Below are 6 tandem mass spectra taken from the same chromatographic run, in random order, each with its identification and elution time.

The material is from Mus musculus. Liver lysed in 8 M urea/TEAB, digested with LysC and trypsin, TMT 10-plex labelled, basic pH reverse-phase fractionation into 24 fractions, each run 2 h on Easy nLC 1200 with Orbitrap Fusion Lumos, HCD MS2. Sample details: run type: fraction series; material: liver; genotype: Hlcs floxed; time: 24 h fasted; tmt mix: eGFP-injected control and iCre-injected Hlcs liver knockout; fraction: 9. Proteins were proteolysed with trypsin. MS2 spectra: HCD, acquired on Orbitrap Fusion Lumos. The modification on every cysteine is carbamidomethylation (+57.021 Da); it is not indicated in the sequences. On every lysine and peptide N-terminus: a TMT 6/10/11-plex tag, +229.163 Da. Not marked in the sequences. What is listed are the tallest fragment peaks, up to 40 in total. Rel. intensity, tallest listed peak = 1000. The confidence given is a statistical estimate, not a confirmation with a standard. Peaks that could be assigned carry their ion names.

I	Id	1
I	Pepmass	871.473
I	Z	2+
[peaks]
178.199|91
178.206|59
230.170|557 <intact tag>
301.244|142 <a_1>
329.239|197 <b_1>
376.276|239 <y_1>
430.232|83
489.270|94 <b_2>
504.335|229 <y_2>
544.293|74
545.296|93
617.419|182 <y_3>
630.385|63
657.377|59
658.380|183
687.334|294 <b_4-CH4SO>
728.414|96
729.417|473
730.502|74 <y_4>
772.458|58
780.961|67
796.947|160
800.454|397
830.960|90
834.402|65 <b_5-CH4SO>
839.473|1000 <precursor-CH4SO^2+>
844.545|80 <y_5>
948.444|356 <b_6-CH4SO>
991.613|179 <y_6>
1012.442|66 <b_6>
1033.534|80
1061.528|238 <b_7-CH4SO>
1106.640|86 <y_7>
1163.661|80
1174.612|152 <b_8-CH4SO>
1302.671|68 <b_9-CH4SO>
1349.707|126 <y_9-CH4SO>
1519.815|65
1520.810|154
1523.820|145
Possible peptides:
  VCM(ox)DFNIIQK | very strong, 99%
Recorded at 60.5 min

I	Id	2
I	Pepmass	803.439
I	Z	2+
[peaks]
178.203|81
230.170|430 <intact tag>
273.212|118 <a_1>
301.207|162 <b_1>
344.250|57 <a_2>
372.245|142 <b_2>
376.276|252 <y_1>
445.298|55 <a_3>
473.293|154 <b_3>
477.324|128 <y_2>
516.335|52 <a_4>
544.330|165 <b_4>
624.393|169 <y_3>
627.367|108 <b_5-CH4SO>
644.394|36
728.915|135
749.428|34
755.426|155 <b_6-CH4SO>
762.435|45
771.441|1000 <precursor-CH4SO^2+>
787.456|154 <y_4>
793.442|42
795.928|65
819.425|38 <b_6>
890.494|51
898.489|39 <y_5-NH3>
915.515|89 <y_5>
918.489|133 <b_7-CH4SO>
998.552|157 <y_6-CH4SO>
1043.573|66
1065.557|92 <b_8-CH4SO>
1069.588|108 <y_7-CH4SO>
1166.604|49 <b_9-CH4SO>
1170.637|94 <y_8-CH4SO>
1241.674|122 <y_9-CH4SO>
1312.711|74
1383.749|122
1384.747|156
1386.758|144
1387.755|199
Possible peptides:
  AATAM(ox)QYFTK | very strong, 99%
Recorded at 52.0 min

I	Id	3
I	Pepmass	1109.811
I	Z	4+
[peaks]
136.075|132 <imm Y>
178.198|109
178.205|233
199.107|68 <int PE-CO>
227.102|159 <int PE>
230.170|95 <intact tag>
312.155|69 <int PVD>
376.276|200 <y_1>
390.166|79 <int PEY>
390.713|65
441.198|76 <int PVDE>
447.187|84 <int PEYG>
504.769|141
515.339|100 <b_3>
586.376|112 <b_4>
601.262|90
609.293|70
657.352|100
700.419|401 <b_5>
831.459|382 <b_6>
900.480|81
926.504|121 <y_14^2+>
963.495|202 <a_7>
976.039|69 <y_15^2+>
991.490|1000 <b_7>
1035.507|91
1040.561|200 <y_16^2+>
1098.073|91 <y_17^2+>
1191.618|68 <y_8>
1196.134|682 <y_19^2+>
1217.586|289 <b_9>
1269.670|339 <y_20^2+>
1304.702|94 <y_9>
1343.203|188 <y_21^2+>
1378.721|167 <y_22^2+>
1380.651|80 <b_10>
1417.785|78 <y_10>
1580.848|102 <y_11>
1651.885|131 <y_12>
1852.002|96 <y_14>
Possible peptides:
  ATIANMCPEYGATAAFFPVDEVSIAYLLQTGREEDK | very strong, 99%
Recorded at 79.9 min

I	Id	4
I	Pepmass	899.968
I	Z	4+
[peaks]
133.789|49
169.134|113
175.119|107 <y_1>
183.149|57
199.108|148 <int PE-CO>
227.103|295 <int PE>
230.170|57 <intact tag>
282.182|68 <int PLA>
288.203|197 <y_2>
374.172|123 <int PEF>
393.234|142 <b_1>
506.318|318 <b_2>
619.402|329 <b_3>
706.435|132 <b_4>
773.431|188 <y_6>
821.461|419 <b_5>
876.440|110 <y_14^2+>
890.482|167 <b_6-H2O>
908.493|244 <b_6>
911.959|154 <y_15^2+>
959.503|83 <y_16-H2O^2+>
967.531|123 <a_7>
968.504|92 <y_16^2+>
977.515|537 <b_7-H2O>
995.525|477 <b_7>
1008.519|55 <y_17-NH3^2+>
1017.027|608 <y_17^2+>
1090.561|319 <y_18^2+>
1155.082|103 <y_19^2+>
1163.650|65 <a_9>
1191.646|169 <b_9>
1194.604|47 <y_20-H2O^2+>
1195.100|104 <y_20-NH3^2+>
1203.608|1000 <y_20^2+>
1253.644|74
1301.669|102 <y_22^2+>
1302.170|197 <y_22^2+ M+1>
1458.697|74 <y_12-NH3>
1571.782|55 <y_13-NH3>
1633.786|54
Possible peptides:
  YILSDSSPVPEFPLAYLTSENRDVWAELR | very strong, 99%
Recorded at 80.4 min

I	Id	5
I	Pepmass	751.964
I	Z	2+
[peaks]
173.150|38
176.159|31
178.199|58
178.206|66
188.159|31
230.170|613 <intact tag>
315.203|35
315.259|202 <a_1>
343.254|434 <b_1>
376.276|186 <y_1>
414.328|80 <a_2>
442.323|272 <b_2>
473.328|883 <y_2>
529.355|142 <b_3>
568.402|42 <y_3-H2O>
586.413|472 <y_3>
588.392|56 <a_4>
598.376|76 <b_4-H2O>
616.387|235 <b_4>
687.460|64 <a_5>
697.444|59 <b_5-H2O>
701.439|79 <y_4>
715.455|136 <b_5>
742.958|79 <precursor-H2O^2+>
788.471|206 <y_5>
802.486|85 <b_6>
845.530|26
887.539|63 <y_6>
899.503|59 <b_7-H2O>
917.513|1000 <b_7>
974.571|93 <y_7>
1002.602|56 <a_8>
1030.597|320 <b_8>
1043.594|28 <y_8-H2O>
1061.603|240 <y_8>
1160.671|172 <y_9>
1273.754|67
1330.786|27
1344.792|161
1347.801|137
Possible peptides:
  LVSSVSDLPK | very strong, 99%
Recorded at 58.0 min

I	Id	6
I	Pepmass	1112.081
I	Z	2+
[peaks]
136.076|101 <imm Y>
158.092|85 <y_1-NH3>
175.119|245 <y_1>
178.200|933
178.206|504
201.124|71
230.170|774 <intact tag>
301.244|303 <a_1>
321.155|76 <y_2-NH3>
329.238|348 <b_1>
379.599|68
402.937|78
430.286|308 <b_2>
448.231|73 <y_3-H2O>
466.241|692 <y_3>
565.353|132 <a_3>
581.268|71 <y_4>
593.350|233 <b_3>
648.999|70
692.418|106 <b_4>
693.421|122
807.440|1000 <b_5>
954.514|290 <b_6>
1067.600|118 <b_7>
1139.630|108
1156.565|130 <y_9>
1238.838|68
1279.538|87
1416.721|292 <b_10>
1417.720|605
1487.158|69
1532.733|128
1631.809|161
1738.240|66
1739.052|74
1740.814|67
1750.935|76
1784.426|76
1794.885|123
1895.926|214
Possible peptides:
  VTYVDFLAYDILDQYR | very strong, 99%
Recorded at 81.4 min